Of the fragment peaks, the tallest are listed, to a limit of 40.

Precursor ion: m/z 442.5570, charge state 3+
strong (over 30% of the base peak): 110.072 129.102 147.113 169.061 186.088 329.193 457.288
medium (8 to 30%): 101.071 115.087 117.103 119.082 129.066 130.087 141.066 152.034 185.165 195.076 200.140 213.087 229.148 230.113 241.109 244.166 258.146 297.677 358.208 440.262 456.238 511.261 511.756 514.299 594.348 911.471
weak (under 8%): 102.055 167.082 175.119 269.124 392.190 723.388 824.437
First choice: GQTQSTEHPGRK [near certain]
Chemical formula: C53H88N20O20
Theoretical neutral mass: 1324.6484 Da
Precursor mass error: +0.6 ppm
Matched intensity: 71%
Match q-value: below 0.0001
Organism: Mus musculus
Observed mass: 1324.649 Da
Order taken from the database: G1-Q2, T3-Q4, P9-R11
What each peak is:
- 101.071: imm. Q
- 102.055: imm. E
- 110.072: imm. H
- 129.102: y1-H2O
- 130.087: y1-NH3
- 147.113: y1
- 169.061: b2-NH3
- 186.088: b2
- 229.148: y4²⁺
- 230.113: QT internal
- 269.124: b3-H2O
- 297.677: y5²⁺
- 440.262: y4-NH3
- 456.238: y8²⁺
- 457.288: y4
- 511.261: y9-H2O²⁺
- 511.756: y9-NH3²⁺
- 594.348: y5
- 723.388: y6
- 824.437: y7
- 911.471: y8

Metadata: Organism: Mus musculus. The sample: fraction: SAX fraction pH 11. Enzyme used for proteolysis: trypsin. The peptide ions were fragmented by HCD.